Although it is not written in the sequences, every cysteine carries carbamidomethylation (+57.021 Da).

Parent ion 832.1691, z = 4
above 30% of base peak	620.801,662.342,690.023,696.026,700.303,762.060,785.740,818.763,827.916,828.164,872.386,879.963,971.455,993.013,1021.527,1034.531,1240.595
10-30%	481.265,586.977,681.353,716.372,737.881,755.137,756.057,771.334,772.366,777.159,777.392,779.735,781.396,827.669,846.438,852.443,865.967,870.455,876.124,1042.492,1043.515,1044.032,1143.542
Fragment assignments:
| m/z | ion |
|---|---|
| 481.265 | b7^2 |
| 586.977 | b15^3 |
| 620.801 | y12^2 |
| 662.342 | b17^3 |
| 696.026 | b18^3 |
| 700.303 | y6 |
| 762.060 | b20^3 |
| 771.334 | y7 |
| 785.740 | b21^3 |
| 818.763 | b22^3 |
| 827.669 | p-H2O^4 |
| 827.916 | p-NH3^4 |
| 828.164 | p-NH3^4 isotope |
| 852.443 | b23^3 |
| 872.386 | y8 |
| 876.124 | b24^3 |
| 879.963 | b15^2 |
| 971.455 | y9 |
| 993.013 | b17^2 |
| 1034.531 | b18-H2O^2 |
| 1042.492 | y10 |
| 1143.542 | y11 |
| 1240.595 | y12 |
Match: KIYRERDSERAPASVPETPTAVTAPHSSSW
Conf.: highly likely
Elemental formula: C144H225N43O48
Theoretical neutral mass: 3324.6487 Da
Error: -0.4 ppm
Matched intensity: 75%
Cleavages seen: 10 of 29
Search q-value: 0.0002
Protein match: Phosphatidylserine lipase ABHD16A (ABHD16A, O95870)
Neutral mass: 3324.647 Da
Residues the ladder does not order: K1-D7, S8-V15, P16-E17, P25-W30

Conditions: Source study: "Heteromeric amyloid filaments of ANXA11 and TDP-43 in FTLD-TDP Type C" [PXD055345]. Source species: Homo sapiens. Sample details: material: prefrontal cortex, sarkosyl-insoluble filament extract; clinical group: FTLD-TDP type C; extract: sarkosyl-insoluble, chymotrypsin digest; fraction: 4. Cleavage enzyme: chymotrypsin. The spectra come from Q Exactive Plus, and fragmentation was by HCD.